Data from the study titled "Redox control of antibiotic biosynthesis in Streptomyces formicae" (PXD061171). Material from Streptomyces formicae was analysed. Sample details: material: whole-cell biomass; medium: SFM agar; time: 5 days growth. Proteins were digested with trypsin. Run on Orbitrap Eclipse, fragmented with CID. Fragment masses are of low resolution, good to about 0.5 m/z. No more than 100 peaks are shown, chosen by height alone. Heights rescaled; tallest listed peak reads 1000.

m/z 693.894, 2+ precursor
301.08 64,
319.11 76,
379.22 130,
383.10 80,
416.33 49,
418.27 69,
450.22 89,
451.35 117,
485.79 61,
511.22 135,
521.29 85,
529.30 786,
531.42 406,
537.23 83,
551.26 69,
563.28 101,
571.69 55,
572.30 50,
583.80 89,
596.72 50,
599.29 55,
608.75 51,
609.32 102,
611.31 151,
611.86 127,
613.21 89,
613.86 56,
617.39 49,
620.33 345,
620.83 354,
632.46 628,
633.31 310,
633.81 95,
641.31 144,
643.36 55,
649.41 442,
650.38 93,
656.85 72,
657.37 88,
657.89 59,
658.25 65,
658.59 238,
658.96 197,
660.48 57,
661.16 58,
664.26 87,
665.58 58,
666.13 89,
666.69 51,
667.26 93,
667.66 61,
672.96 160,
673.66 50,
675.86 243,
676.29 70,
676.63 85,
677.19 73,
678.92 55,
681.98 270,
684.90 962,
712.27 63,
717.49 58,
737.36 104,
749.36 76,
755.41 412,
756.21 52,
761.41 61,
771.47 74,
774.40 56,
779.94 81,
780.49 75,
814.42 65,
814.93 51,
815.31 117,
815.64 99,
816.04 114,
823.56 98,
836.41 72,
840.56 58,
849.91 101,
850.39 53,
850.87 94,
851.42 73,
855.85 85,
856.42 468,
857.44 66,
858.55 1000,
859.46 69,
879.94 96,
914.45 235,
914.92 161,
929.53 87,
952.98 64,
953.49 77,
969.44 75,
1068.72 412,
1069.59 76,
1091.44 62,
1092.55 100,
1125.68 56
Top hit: [TMTpro]-LLTPEPLGDGA (0.99)
Modifications: a TMTpro tag on the N-terminus
Chemical formula: C56[13C]7H104N12[15N]2O20
Monoisotopic mass: 1385.7727 Da
Matched intensity: 42%
Bond coverage: 6 of 10
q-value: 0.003
Protein match: Desferrioxamine E biosynthesis protein DesD, Siderophore synthetase superfamily, group C, Siderophore synthetase component, ligase (KY5_2924, A0A291Q8I5)
Position in protein: 35-45
Taxon: Streptomyces formicae
Neutral mass: 1385.773 Da
Order not shown by the fragments: P4-E5, P6-L7, D9-A11
Fragment annotation: 319.11 (y4), 418.27 (b1), 529.30 (y6), 531.42 (b2), 632.46 (b3), 633.31 (b3 iso1), 684.90 (prec-H2O++), 737.36 (y8-H2O), 755.41 (y8), 756.21 (y8 iso1), 840.56 (b5-H2O), 856.42 (y9), 857.44 (y9 iso1), 858.55 (b5), 859.46 (b5 iso1), 969.44 (y10), 1068.72 (b7), 1069.59 (b7 iso1), 1125.68 (b8)